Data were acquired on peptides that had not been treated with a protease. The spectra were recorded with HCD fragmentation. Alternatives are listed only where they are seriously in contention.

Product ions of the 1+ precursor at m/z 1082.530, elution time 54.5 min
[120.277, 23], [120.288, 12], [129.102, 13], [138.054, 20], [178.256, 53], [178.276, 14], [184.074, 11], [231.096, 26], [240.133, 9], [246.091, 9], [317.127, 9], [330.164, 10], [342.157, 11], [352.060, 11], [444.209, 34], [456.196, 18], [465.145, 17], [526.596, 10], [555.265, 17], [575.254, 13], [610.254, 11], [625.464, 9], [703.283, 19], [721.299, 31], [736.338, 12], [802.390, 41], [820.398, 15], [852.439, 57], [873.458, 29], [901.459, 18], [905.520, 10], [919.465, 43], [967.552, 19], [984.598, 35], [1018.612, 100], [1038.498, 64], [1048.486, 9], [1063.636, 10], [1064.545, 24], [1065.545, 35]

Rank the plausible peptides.
TEVNMARVY
Estimated confidence: almost certain, 99%
Not ruled out: none

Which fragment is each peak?
852.439 is y7, 231.096 is b2, 330.164 is b3, 444.209 is b4, 575.254 is b5, 802.390 is b7, 901.459 is b8, 736.338 is y6-NH3, 873.458 is a8, 317.127 is NMA internal

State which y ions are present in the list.
y7.

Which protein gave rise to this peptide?
Prefoldin subunit 3 (VBP1, P61758), residues 172 to 180.